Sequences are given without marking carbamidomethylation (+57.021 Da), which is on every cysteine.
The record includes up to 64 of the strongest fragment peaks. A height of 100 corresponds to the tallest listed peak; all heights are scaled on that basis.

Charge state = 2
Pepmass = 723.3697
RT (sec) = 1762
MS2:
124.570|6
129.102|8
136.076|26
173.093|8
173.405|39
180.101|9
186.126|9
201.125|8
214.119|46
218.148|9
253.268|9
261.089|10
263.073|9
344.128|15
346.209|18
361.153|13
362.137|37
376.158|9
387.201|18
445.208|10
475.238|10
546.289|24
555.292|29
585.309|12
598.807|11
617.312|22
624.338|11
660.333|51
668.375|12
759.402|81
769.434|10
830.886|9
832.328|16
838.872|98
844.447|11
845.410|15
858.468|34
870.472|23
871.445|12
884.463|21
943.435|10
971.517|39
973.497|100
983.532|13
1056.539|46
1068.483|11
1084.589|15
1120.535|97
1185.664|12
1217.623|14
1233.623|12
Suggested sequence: METITTTIPAPDR
ID confidence: very strong
Close rivals: none
Modified residues: none | Chemical formula: C61H104N16O22S | Mass error: +1.2 ppm | Intensity explained: 18% | Backbone bonds with an ion: 8 of 12 | From protein: Uncharacterized protein (FEAC_28840, A0A0D8FQH0) | Position in protein: 7-19 | Species: Ferrimicrobium acidiphilum | Observed mass: 1444.725 Da | Specificity: one end was not made by the enzyme | Stretches of unproven order: M1-E2, P9-A10, P11-R13
Fragment matches: [(261.089, "b2"), (344.128, "b3-H2O"), (362.137, "b3"), (387.201, "y3"), (555.292, "y5"), (668.375, "y6"), (769.434, "y7"), (870.472, "y8"), (971.517, "y9"), (1084.589, "y10"), (1185.664, "y11")]

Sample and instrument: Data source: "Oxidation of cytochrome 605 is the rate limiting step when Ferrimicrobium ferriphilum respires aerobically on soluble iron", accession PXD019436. The sample derives from Ferrimicrobium acidiphilum DSM 19497. Sample details: strain: DSM 19497; material: cells. Protease for the digest: trypsin. MS/MS on Orbitrap Fusion, fragmentation by HCD.